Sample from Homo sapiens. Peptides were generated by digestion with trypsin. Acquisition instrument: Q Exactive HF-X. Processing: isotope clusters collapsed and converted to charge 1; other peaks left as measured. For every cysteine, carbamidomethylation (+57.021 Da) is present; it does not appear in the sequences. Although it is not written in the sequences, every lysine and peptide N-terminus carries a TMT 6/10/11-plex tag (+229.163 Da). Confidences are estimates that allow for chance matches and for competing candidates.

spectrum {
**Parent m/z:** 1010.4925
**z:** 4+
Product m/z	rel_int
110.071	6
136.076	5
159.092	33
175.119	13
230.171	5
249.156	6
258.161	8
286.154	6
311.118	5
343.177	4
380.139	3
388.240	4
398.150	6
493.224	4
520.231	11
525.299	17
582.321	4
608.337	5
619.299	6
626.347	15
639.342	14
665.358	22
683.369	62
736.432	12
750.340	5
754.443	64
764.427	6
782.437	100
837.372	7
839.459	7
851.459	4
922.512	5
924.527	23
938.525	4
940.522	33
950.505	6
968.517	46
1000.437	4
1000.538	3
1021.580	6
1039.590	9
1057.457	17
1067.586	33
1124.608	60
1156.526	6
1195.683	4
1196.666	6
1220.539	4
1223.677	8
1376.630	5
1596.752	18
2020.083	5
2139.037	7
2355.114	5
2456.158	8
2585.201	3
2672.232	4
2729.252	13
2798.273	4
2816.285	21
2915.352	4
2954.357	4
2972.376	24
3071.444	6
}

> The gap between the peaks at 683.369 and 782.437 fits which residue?
Spacing 99.068 -> valine (V), residue mass 99.068.

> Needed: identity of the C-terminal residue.
Arginine, symbol R.

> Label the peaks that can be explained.
y1+ = 175.119; y4+ = 520.231; y5+ = 619.299; y6+ = 750.340; y7+ = 837.372; y8+ = 1000.437; y9+ = 1057.457; y10+ = 1156.526; y14+ = 1596.752; y19+ = 2139.037; y21+ = 2355.114; y22+ = 2456.158; y23+ = 2585.201; y24+ = 2672.232; y25+ = 2729.252; y26+ = 2816.285; y27+ = 2915.352; y28+ = 2972.376; y29+ = 3071.444; b2+ = 388.240; b3+ = 525.299; b4+ = 626.347; b5+ = 683.369; b6+ = 782.437; b7+ = 968.517; b8+ = 1067.586; b9+ = 1124.608; b10+ = 1223.677; y2-NH3+ = 286.154; y26-H2O+ = 2798.273; y28-H2O+ = 2954.357; b4-H2O+ = 608.337; b5-H2O+ = 665.358; b6-H2O+ = 764.427; b7-H2O+ = 950.505; a6+ = 754.443; a7+ = 940.522; a8+ = 1039.590; a10+ = 1195.683; GVW internal = 343.177; imm H = 110.071; imm Y = 136.076; imm W = 159.092; tag ion = 230.171

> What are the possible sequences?
- GTHTGVWVGVSGSETSEALSRDPETLVGYSMVGCQR (99%)

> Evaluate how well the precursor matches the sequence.
The expected m/z is 1010.4926, making the error -0.1 ppm.